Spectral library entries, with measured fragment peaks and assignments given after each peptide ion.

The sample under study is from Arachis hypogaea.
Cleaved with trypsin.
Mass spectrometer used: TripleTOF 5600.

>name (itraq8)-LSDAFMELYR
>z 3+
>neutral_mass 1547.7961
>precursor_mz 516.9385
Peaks
103.054 / 13%; 104.055 / 13% = imm M; 136.076 / 64% = imm Y; 141.096 / 13%; 143.105 / 18%; 145.105 / 21%; 147.108 / 13%; 158.095 / 27% = y1-17; 175.120 / 65% = y1; 191.122 / 7%
197.128 / 8%; 201.183 / 16%; 203.066 / 8% = int(SD); 203.117 / 32%; 203.189 / 7%; 206.093 / 24%; 215.138 / 14%; 219.113 / 7% = int(AF); 219.194 / 11%; 221.193 / 6%
233.098 / 16%; 243.136 / 7%; 249.159 / 18%; 251.120 / 14%; 251.131 / 10%; 261.089 / 32% = int(ME); 261.099 / 12%; 278.156 / 6%; 279.122 / 15%; 303.151 / 4%
304.126 / 6%; 304.228 / 14%; 305.211 / 28% = whole tag; 305.213 / 31%; 310.159 / 3%; 321.157 / 50% = y2-17; 330.186 / 5%; 338.172 / 4%; 338.186 / 27% = y2; 374.175 / 10% = int(MEL)
390.302 / 12% = a1; 390.319 / 6%; 400.171 / 4%; 402.176 / 9%; 408.163 / 10%; 416.228 / 3%; 417.299 / 5%; 418.293 / 73% = b1; 419.321 / 3%; 434.244 / 15% = y3-17
445.223 / 3%; 451.255 / 25%; 451.275 / 45% = y3; 451.321 / 4%; 487.306 / 5%; 487.331 / 12%; 505.319 / 13% = b2; 505.342 / 9%; 522.367 / 5%; 548.388 / 4%
562.295 / 15% = y4-18; 562.331 / 7%; 563.273 / 3% = y4-17; 564.303 / 3%; 580.297 / 30% = y4; 580.321 / 83%; 581.359 / 3%; 590.305 / 4%; 602.330 / 7%; 602.351 / 8% = b3-18
602.373 / 3%; 619.350 / 3%; 619.365 / 4%; 620.314 / 6%; 620.350 / 97% = b3; 620.369 / 100%; 621.386 / 5%; 663.397 / 15% = a4; 663.428 / 4%; 673.399 / 4%
690.373 / 5%; 691.360 / 7%; 691.392 / 60% = b4; 691.417 / 31%; 692.371 / 9%; 694.320 / 6% = y5-17; 711.319 / 7%; 711.337 / 3%; 711.349 / 81% = y5; 711.370 / 48%
792.441 / 3%; 810.440 / 5%; 810.472 / 13%; 838.449 / 15% = b5; 838.482 / 12%; 858.412 / 25% = y6; 858.448 / 22%; 859.439 / 9%; 929.451 / 12% = y7; 1044.507 / 5%
Posterior probability: 0.99

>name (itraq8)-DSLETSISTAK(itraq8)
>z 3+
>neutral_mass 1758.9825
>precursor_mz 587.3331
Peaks
102.055 / 11% = imm E; 110.072 / 21%; 129.101 / 8%; 136.076 / 23%; 141.099 / 11%; 143.098 / 17%; 145.095 / 13%; 145.106 / 16%; 147.108 / 21%; 149.115 / 9%
153.066 / 9%; 160.087 / 7%; 163.111 / 7%; 167.081 / 7%; 171.076 / 19% = int(TS-18); 173.128 / 22% = int(SL-28); 189.089 / 9% = int(TS); 195.076 / 17%; 201.124 / 8% = int(SL); 201.184 / 62%
203.184 / 21%; 205.190 / 19%; 213.088 / 13%; 219.193 / 49%; 221.195 / 13%; 223.200 / 9%; 270.148 / 7%; 304.172 / 6%; 305.199 / 6%; 305.212 / 18% = whole tag
322.239 / 7%; 323.221 / 7%; 374.237 / 6%; 420.239 / 100% = b1; 434.257 / 8%; 451.320 / 96% = y1; 452.313 / 11%; 456.232 / 7%; 477.250 / 6%; 479.284 / 18% = a2
489.256 / 36% = b2-18; 489.292 / 5%; 506.270 / 5%; 507.268 / 93% = b2; 508.255 / 6%; 508.279 / 11%; 521.291 / 10%; 522.340 / 24%; 522.361 / 45% = y2; 574.354 / 12%
590.352 / 5%; 592.362 / 24% = a3; 598.390 / 7%; 602.341 / 25% = b3-18; 602.373 / 7%; 604.355 / 6%; 620.350 / 5%; 620.356 / 93% = b3; 621.378 / 6%; 623.390 / 31%
623.414 / 16% = y3; 674.391 / 7%; 674.422 / 18%; 692.434 / 5% = y4-18; 710.421 / 28%; 710.441 / 30% = y4; 710.463 / 20%; 711.434 / 8%; 721.391 / 8%; 721.410 / 5% = a4
731.385 / 5% = b4-18; 749.389 / 8%; 749.395 / 61% = b4; 749.418 / 25%; 749.437 / 7%; 763.405 / 7%; 823.497 / 5%; 823.521 / 6% = y5; 832.404 / 7%; 832.419 / 11%
832.437 / 30% = b5-18; 833.461 / 5%; 850.441 / 8%; 850.450 / 23% = b5; 875.429 / 9%; 891.483 / 6%; 891.487 / 6%; 901.439 / 6%; 901.455 / 13%; 901.460 / 11%
901.496 / 5%; 909.473 / 10%; 910.564 / 6% = y6; 919.435 / 15%; 919.467 / 12% = b6-18; 919.479 / 52%; 937.485 / 14% = b6; 938.471 / 10%; 938.510 / 6%; 943.481 / 6%
Posterior probability: 0.99